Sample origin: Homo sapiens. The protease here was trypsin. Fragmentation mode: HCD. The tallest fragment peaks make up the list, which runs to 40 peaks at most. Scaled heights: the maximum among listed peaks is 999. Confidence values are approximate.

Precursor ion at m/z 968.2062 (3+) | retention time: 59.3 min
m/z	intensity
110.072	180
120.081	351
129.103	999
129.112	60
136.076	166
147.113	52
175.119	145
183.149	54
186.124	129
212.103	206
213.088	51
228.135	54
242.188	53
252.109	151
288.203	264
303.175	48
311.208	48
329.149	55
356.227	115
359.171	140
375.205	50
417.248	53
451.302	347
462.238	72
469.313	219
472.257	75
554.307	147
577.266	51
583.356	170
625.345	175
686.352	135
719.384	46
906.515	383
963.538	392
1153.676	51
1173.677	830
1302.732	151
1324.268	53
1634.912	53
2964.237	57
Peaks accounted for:
175.119  y1
288.203  y2
417.248  y3
554.307  y4
625.345  y5
906.515  y8
963.538  y9
1173.677  y11
1302.732  y12
1634.912  y15
228.135  b3
356.227  b4
469.313  b5
583.356  b6
1153.676  b11
451.302  b5-H2O
186.124  int GK
212.103  int NP
242.188  int LK
359.171  int PNF
375.205  int NFL
462.238  int FGKE
472.257  int PNFL
686.352  int PNFLVD
110.072  imm(H)
120.081  imm(F)
Proposed sequence: GGLKLNPNFLVDFGKEPLGPALAHELR, 99%
PTMs: none | Calculated monoisotopic mass: 2901.5865 Da | Precursor mass error: +3.5 ppm | Share of listed intensity explained: 72% | From protein: Methanethiol oxidase (SELENBP1, Q13228) | Location: 434-460 | Taxon: Homo sapiens | Neutral mass: 2901.597 Da | Order not shown by the fragments: G1-L3, P7-V11, F13-K15, P17-L18, P20-L22